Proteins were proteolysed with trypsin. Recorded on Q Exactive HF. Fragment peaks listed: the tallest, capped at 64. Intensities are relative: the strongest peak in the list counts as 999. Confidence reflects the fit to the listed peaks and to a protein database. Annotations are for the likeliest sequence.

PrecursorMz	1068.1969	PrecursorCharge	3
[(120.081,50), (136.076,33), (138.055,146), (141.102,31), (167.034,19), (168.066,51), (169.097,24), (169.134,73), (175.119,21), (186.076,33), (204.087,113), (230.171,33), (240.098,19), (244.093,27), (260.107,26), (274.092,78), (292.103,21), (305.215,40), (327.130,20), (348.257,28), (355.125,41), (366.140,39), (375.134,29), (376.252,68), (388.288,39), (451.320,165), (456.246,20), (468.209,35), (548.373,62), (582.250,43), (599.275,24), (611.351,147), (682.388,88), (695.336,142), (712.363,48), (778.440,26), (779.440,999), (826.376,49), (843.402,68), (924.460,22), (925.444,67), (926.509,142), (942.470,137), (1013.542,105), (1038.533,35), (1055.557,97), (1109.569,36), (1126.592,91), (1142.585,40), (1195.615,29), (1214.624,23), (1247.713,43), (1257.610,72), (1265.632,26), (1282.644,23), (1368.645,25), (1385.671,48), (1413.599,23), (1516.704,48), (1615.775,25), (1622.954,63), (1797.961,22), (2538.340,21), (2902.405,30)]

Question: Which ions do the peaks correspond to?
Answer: y1 +K[+304.2071] = 451.320; y2 +C[+57.0215] = 611.351; y3 +A = 682.388; y4 +P = 779.440; y5 +F = 926.509; y6 +S = 1013.542; y7 +E = 1142.585; y8 +D = 1257.610; y9 +Q = 1385.671; y10 +M = 1516.704; y11 +V = 1615.775; b5 = 599.275; b6 +I = 712.363; b7 +M = 843.402; b8 +V = 942.470; b9 +L = 1055.557; b10 +A = 1126.592; y9-NH3 = 1368.645; b2-NH3 = 240.098; b3-NH3 = 355.125; b4-NH3 = 468.209; b5-NH3 = 582.250; b6-NH3 = 695.336; b7-NH3 = 826.376; b8-H2O = 924.460; b8-NH3 = 925.444; b9-NH3 = 1038.533; b10-NH3 = 1109.569; b11-H2O = 1195.615; b12-H2O = 1282.644; internal PA-CO = 141.102; internal PA = 169.097; internal QD = 244.093; internal MQ = 260.107; internal MQD = 375.134; internal DLNI = 456.246; immonium F = 120.081; cleaved tag = 305.215

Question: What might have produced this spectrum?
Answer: QQDLNIMVLASSSTVVMQDESFPAC[+57.0215]K[+304.2071]
P(correct): 0.99

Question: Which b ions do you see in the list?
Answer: b5, b6, b7, b8, b9 and b10.

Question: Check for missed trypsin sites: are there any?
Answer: Missed cleavages: none.

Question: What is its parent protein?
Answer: Microtubule-associated protein 1B (Map1b, P15205), residues 2433 to 2458.